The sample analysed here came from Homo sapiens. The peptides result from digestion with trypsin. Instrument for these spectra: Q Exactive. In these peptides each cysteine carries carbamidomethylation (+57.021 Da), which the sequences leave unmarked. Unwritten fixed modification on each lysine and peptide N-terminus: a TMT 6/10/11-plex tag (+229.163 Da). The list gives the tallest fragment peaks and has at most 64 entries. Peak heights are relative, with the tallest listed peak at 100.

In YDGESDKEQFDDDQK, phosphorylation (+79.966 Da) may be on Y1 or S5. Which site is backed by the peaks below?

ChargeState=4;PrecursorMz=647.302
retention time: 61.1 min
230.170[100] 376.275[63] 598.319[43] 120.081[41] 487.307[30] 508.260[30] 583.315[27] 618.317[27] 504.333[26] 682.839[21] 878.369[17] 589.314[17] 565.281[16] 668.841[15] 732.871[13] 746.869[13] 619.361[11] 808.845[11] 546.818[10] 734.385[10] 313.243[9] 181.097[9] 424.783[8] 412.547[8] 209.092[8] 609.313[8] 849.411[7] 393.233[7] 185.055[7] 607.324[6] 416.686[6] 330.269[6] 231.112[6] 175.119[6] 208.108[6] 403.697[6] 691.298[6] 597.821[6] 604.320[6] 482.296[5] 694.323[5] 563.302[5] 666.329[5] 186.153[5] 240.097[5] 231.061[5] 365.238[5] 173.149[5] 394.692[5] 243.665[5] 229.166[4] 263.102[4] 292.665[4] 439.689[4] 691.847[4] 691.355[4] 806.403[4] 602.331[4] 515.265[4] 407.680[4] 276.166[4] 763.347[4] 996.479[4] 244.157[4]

b(1)+ at 393.233, b(2)+ at 508.260 and b(3)+ at 565.281 will fit S5 but will not fit Y1. The modified site is S5, giving YDGES[Phospho]DKEQFDDDQK.

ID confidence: 99%
Peak identities: immonium F 120.08; intact tag 230.17; internal-DD 231.06; y(2)-NH3++ 244.16; internal-FD 263.10; a(1)+ 365.24; y(1)+ 376.28; b(1)+ 393.23; y(2)-NH3+ 487.31; y(2)+ 504.33; b(2)+ 508.26; b(3)+ 565.28; y(3)-NH3+ 602.33; b(7)-H3PO4++ 618.32; y(3)+ 619.36; a(4)+ 666.33; b(8)-H3PO4++ 682.84; b(4)+ 694.32; y(4)+ 734.39; b(9)-H3PO4++ 746.87; b(5)-H3PO4+ 763.35; y(5)+ 849.41; b(6)-H3PO4+ 878.37; y(6)+ 996.48